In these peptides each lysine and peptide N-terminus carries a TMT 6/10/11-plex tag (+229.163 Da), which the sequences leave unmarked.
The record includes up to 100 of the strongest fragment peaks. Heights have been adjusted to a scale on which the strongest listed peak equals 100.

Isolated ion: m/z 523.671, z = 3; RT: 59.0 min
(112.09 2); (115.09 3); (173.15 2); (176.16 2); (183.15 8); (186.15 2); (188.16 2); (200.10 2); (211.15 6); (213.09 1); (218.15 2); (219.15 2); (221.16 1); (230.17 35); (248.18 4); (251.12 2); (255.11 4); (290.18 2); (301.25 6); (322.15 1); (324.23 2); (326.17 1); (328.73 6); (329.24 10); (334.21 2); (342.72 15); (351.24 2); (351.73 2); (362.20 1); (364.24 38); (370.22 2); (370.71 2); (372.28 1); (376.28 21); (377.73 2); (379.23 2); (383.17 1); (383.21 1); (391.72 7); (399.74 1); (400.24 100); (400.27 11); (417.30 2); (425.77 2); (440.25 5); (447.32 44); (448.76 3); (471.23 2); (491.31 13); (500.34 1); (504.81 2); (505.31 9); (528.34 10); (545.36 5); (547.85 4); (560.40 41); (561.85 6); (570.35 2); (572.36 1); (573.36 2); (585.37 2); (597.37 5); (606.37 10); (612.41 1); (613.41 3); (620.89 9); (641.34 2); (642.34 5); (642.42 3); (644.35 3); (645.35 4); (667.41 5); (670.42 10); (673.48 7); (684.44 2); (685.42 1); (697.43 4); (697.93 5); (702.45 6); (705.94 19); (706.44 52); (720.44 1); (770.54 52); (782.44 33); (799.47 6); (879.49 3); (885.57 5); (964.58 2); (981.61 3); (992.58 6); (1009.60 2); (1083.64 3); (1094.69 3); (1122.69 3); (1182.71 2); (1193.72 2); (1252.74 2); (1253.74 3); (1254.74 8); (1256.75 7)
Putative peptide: VAQRDPIIAK
Estimated probability: 99%
PTMs: only the fixed ones; Chemical formula: C65[13C]8H127N17[15N]2O18; Bond coverage: 9 of 9; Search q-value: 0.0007; Protein: DNA-dependent protein kinase catalytic subunit (PRKDC, P78527); Protein positions: 2797-2806; Neutral mass: 1567.991 Da; Peptide ends: one end was not made by the enzyme; Order not fixed by the main ion series: none
Peak identities: 112.09 [imm R-NH3]; 183.15 [internal PI-CO]; 200.10 [internal AQ]; 211.15 [internal PI]; 213.09 [internal DP]; 230.17 [intact tag]; 301.25 [a1]; 324.23 [internal PII]; 326.17 [internal DPI]; 329.24 [b1]; 334.21 [b4-NH3^2+]; 342.72 [b4^2+]; 372.28 [a2]; 376.28 [y1]; 391.72 [b5-NH3^2+]; 400.24 [b5^2+]; 400.27 [b2]; 440.25 [b6-NH3^2+]; 447.32 [y2]; 448.76 [b6^2+]; 471.23 [internal AQRD]; 500.34 [a3]; 505.31 [b7^2+]; 528.34 [b3]; 560.40 [y3]; 561.85 [b8^2+]; 585.37 [y8^2+]; 597.37 [b9^2+]; 620.89 [y9^2+]; 667.41 [b4-NH3]; 673.48 [y4]; 684.44 [b4]; 770.54 [y5]; 782.44 [b5-NH3]; 799.47 [b5]; 879.49 [b6-NH3]; 885.57 [y6]; 981.61 [a7]; 992.58 [b7-NH3]; 1009.60 [b7]; 1094.69 [a8]; 1122.69 [b8]; 1193.72 [b9]

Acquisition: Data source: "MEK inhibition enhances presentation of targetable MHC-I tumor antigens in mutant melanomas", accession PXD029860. The sample was prepared from Homo sapiens. Sample conditions: strain: SK-MEL-28; material: melanoma cells. The protein sample was treated with trypsin for digestion. Mass spectrometer: Orbitrap Exploris 480. Fragmentation method: HCD.